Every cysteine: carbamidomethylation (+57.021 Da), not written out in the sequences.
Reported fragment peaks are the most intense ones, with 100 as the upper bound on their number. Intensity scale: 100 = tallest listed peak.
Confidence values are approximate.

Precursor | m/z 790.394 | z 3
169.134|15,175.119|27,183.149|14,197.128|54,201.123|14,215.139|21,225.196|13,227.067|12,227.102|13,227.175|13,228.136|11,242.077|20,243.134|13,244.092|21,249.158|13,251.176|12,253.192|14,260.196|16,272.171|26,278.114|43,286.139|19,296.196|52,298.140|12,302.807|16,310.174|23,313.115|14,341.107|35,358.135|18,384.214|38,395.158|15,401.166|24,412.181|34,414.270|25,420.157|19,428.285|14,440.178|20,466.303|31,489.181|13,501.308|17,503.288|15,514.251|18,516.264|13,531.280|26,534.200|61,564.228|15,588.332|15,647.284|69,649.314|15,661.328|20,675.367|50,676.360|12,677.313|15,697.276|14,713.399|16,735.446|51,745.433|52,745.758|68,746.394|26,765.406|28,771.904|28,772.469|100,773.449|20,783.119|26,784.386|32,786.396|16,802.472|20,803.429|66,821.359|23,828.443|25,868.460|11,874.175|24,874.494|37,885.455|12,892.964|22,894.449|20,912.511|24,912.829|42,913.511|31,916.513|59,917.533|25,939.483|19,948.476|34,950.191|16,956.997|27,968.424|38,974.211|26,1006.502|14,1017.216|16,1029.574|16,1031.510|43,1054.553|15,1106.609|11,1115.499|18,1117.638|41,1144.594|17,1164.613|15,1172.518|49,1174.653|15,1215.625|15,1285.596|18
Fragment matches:
b2-NH3 227.067
b2 244.092
y2 260.196
b3-NH3 341.107
b3 358.135
b4-NH3 440.178
y8 2+ 516.264
b6-NH3 697.276
y6 765.406
y13 2+ 771.904
precursor-H2O 3+ 784.386
y14 2+ 828.443
y15 2+ 892.964
y7 894.449
y16-NH3 2+ 948.476
y16 2+ 956.997
y8 1031.510
y18-H2O 2+ 1054.553
y9 1144.594
y10 1215.625
Interpretation: QDNVQELAQQAIHEFQETLK - 99%
Modified residues: none | Backbone bonds with an ion: 12 of 19 | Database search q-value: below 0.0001 | Species: Mus musculus | Observed mass: 2368.160 Da | Stretches of unproven order: Q1-D2, A8-Q10, F15-T18, L19-K20

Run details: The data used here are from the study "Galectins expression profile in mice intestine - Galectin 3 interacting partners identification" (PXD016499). The sample was taken from Mus musculus. The study asks whether glycolipid- and galectin-driven (GL-Lect) endocytosis operates in mouse intestinal enterocytes. Galectins in jejunum enterocyte lysates were enriched with lactose beads and identified by MS. His-tagged galectin-3 bound to jejunum (versus PBS alone) was pulled down with Ni-NTA to identify its binding partners. Conditions of this sample: strain: C57BL/6; material: jejunum enterocytes. The proteins underwent trypsin digestion. Dissociation method: HCD.